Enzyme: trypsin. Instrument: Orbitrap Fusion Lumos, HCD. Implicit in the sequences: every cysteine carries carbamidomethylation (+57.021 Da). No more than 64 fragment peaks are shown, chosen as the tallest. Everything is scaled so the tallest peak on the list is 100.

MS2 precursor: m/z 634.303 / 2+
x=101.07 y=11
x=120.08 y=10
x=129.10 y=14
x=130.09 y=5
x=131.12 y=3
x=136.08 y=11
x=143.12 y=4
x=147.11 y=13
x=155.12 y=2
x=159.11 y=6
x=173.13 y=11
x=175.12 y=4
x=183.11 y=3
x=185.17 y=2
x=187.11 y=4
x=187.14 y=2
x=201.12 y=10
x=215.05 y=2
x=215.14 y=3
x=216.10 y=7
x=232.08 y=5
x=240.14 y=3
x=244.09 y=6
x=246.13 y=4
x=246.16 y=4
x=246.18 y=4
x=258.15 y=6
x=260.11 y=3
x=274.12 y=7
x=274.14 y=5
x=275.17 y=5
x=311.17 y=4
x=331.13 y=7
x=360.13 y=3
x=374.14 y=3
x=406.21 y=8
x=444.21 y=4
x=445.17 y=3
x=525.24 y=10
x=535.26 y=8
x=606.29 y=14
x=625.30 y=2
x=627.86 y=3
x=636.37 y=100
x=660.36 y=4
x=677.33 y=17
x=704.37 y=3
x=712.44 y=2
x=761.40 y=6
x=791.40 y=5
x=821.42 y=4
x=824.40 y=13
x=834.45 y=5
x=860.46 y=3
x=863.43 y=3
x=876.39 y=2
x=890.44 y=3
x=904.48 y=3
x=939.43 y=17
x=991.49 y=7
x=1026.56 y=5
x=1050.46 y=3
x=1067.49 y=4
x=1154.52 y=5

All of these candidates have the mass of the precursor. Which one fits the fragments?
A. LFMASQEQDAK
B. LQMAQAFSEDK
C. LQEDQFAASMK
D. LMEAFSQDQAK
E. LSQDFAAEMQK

Best fit: E

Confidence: 0.99
Fragment ions:
m/z 677.33: y_6
m/z 939.43: y_8
m/z 129.10: y_1-H2O
m/z 606.29: y_5
m/z 147.11: y_1
m/z 824.40: y_7
m/z 101.07: Q immonium
m/z 173.13: a_2
m/z 120.08: F immonium
m/z 525.24: y_9-H2O++
m/z 201.12: b_2
m/z 406.21: y_3
m/z 535.26: y_4
m/z 331.13: internal SQD
m/z 258.15: y_2-NH3
m/z 130.09: y_1-NH3
m/z 275.17: y_2
m/z 1154.52: y_10
m/z 444.21: b_4
m/z 311.17: b_3-H2O
m/z 1067.49: y_9
m/z 183.11: b_2-H2O
m/z 1050.46: y_9-NH3
m/z 625.30: precursor-H2O++